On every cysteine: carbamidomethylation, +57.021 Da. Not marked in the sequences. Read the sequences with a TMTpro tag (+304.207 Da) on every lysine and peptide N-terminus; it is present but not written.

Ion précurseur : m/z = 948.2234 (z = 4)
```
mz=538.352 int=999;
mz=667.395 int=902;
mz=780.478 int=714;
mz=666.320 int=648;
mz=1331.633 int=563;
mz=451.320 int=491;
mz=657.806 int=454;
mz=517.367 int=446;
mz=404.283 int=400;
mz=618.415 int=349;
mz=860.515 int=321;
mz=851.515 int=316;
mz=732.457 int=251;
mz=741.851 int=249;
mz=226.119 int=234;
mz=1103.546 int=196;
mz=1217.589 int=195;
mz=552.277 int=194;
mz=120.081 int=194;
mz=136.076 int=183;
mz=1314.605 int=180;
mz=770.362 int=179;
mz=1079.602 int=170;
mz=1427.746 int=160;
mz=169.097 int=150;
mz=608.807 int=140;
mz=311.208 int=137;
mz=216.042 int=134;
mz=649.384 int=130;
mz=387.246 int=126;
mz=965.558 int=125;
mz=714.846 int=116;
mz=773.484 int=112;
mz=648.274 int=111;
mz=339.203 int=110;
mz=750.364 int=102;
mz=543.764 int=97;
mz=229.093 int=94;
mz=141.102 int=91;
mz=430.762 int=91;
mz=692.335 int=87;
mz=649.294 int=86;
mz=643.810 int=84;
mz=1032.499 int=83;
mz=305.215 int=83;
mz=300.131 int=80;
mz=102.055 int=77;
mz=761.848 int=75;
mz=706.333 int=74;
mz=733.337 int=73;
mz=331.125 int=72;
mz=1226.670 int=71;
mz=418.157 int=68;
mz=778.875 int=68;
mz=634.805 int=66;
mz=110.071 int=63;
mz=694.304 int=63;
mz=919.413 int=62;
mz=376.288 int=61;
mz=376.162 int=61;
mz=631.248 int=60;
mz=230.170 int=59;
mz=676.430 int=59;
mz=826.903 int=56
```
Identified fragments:
m/z 451.320: y1
m/z 538.352: y2
m/z 667.395: y3
m/z 780.478: y4
m/z 851.515: y5
m/z 965.558: y6
m/z 1079.602: y7
m/z 1226.670: y8
m/z 1427.746: y10
m/z 404.283: b1
m/z 517.367: b2
m/z 618.415: b3
m/z 732.457: b4
m/z 860.515: b5
m/z 1103.546: b6
m/z 1217.589: b7
m/z 1331.633: b8
m/z 649.384: y3-H2O
m/z 1314.605: b8-NH3
m/z 376.288: a1
m/z 141.102: internal-PA-CO
m/z 169.097: internal-PA
m/z 226.119: internal-PAG
m/z 229.093: internal-NN
m/z 300.131: internal-NNA
m/z 331.125: internal-SEN
m/z 339.203: internal-PAGL
m/z 376.162: internal-NFN
m/z 418.157: internal-SSEN
m/z 102.055: imm(E)
m/z 120.081: imm(F)
m/z 136.076: imm(Y)
m/z 216.042: imm(Y(ph))
m/z 305.215: intact tag
Proposed peptide: VITNQY(+79.97)NNPAGLYSSENISNFNNALESK (secure, 99%)
Calculated mass: 3788.8544 Da; Cleavages seen: 17 of 27; Source protein: PDZ and LIM domain protein 1 (PDLIM1, O00151); Organism: Homo sapiens

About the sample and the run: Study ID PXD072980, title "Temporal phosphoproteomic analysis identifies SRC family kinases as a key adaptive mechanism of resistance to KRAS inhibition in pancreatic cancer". The sample is from Homo sapiens. Sample details: material: pancreatic cancer cells. The sample was digested using trypsin. Instrument: Orbitrap Exploris 480; fragmentation: HCD.